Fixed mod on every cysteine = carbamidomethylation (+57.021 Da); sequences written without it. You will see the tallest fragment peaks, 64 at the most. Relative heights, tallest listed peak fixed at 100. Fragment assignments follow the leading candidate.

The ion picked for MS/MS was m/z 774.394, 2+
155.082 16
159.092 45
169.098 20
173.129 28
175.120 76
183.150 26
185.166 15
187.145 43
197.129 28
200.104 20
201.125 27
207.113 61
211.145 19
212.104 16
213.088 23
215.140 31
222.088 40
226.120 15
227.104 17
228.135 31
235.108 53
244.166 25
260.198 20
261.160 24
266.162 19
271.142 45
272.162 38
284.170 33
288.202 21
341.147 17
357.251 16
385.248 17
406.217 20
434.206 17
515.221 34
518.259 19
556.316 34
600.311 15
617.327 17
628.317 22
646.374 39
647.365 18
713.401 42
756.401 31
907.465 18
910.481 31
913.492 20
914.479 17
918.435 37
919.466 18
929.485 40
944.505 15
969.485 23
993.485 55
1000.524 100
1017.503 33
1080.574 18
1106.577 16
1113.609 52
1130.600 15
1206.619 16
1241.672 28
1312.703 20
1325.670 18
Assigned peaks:
  159.092 W immonium
  271.142 b3
  518.259 y5
  617.327 y6
  918.435 y8
  1017.503 y9
Proposed sequence: GVNFLVWDVGGQEK (confidence 90%)
PTMs: none | Molecular formula: C71H106N18O21 | Backbone bonds with an ion: 5 of 13 | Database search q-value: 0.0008 | Protein match: ADP-ribosylation factor-like protein 11 (A0A8R2QVD4) | Protein's organism: Bombyx mori | Precursor neutral mass: 1546.773 Da | Order not shown by the fragments: G1-N3, F4-L5, W7-D8, G10-K14

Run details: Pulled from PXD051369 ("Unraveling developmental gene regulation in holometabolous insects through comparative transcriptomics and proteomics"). The sample analysed here came from Bombyx mori. Sample conditions: material: whole animal; time: pupa, day 3 post-pupation; stage: pupa. The peptides come from proteins digested with trypsin. Fragmentation was carried out by HCD, with Orbitrap Exploris 480 as the instrument.